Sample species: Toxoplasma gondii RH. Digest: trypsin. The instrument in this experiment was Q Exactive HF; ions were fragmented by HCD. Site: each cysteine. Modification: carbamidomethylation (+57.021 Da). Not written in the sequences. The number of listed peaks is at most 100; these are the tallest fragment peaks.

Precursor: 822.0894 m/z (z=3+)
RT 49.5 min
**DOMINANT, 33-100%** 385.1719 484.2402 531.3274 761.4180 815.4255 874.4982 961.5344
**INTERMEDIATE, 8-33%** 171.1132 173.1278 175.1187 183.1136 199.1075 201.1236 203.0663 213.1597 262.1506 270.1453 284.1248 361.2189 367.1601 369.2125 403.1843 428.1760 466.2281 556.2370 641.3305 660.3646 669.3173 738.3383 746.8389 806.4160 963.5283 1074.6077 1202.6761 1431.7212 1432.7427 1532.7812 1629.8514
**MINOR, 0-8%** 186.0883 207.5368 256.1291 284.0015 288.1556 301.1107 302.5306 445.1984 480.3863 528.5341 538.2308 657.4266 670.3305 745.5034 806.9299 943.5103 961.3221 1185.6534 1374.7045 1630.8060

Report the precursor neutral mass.
2463.246 Da, found by subtracting 1.00728 from the m/z and multiplying the difference by 3.

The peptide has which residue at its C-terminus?
R (arginine).

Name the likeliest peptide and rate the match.
  DSVTVLGYPTGGDQLSITEGIVSR: confident

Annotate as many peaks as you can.
| m/z | ion |
|---|---|
| 171.1132 | int. LG |
| 173.1278 | int. VT-CO |
| 175.1187 | y1 |
| 183.1136 | int. VT-H2O |
| 199.1075 | int. PT |
| 201.1236 | int. VT |
| 203.0663 | b2 |
| 213.1597 | int. VL |
| 256.1291 | int. PTG |
| 262.1506 | y2 |
| 270.1453 | int. SVT-H2O |
| 284.1248 | b3-H2O |
| 288.1556 | int. SVT |
| 361.2189 | y3 |
| 385.1719 | b4-H2O |
| 403.1843 | b4 |
| 428.1760 | int. PTGGD |
| 484.2402 | b5-H2O |
| 531.3274 | y5 |
| 556.2370 | int. PTGGDQ |
| 660.3646 | y6 |
| 761.4180 | y7 |
| 806.4160 | y16-H2O 2+ |
| 815.4255 | y16 2+ |
| 874.4982 | y8 |
| 943.5103 | y9-H2O |
| 961.5344 | y9 |
| 1074.6077 | y10 |
| 1185.6534 | y11-NH3 |
| 1202.6761 | y11 |
| 1374.7045 | y13 |
| 1431.7212 | y14 |
| 1532.7812 | y15 |
| 1629.8514 | y16 |

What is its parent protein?
Trypsin domain-containing protein (TGVEG_262920, V4YUS0), residues 268 to 291 (not unique: other genes encoding it, 1).

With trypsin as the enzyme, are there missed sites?
None.